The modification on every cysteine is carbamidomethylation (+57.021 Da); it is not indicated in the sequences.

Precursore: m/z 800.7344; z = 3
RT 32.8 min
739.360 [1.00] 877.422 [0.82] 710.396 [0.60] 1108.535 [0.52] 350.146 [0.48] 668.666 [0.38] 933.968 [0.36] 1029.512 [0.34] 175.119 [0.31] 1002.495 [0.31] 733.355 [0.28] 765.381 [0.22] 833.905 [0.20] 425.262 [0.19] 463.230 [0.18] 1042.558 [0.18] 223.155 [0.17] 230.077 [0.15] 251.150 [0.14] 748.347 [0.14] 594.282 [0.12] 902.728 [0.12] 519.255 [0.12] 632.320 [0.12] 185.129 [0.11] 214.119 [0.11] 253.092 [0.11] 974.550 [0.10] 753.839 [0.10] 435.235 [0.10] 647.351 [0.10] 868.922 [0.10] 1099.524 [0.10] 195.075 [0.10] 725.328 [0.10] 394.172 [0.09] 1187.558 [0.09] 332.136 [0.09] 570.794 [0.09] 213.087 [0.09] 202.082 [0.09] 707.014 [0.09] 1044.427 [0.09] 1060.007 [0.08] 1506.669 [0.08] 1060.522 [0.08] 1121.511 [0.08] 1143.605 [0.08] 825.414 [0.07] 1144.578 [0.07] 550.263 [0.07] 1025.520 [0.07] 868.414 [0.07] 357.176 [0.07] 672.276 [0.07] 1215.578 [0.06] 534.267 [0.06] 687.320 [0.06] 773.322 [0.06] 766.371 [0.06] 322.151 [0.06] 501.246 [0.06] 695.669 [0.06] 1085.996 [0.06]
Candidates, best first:
* AIPDHISHGTRADGFDGVEHLR	99%
Modified residues: none; Molecular formula: C103H158N34O33; Calculated monoisotopic mass: 2399.1731 Da; Precursor error: +3.5 ppm; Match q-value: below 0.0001; Order not fixed by the main ion series: A1-I2, G9-T10, A12-F15, G17-E19, H20-L21
Peak annotations: 175.119 is y1; 425.262 is y3; 710.396 is y6; 825.414 is y7; 1215.578 is y11; 765.381 is y14(2+); 833.905 is y15(2+); 877.422 is y16(2+); 933.968 is y17(2+); 1002.495 is y18(2+); 1060.007 is y19(2+); 1108.535 is y20(2+); 739.360 is y20(3+); 185.129 is b2; 534.267 is b5; 647.351 is b6; 1029.512 is b10; 868.414 is y16-H2O(2+); 1099.524 is y20-H2O(2+); 213.087 is int. PD; 223.155 is int. HI-CO; 251.150 is int. HI; 253.092 is int. DH; 350.146 is int. PDH; 463.230 is int. IPDH; 550.263 is int. PDHIS; 687.320 is int. PDHISH; 868.922 is y16-H2O(2+) M+1

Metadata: Organism: Streptomyces peucetius subsp. caesius. Proteins were cut into peptides with trypsin. Instrument: Q Exactive HF (fragmentation by HCD).